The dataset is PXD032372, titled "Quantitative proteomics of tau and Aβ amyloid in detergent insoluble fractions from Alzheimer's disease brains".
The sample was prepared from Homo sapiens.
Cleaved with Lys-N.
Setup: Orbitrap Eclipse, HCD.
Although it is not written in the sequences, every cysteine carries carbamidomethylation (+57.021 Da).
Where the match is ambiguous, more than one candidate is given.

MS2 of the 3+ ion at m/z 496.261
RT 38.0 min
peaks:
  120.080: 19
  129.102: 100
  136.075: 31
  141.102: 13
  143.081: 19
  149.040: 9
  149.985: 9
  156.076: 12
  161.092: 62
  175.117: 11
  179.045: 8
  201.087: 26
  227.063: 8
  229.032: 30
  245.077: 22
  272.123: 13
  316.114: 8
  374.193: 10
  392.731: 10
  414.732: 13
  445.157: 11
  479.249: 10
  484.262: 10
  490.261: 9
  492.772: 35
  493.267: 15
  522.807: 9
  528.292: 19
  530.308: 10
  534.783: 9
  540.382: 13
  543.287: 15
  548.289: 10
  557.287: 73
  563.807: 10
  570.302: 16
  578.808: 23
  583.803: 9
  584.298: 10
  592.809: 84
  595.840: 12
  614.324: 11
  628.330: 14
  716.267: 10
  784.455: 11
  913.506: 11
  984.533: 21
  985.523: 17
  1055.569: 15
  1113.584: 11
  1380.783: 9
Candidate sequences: {"KIKVAEDEAEAAAAA": 0.99}
PTMs: none; Intensity explained: 50%; Cleavages seen: 8 of 14; From protein: Amino acid transporter heavy chain SLC3A2 (SLC3A2, P08195); Position in protein: 145-159; Protein's organism: Homo sapiens; Measured neutral mass: 1485.761 Da; Order taken from the database: K1-A5, E6-D7
Peak annotations: y2-H2O (143.08); y2 (161.09); AE internal (201.09); ED internal (245.08); AEA internal (272.12); AED internal (316.11); b7^2 (392.73); AEDE internal (445.16); b9-NH3^2 (484.26); parent-H2O^3 (490.26); b9^2 (492.77); b5 (540.38); b10-H2O^2 (548.29); b10^2 (557.29); b11-H2O^2 (583.80); b11-NH3^2 (584.30); b11^2 (592.81); b12^2 (628.33); b7 (784.46); b8 (913.51); b9 (984.53); b10 (1113.58)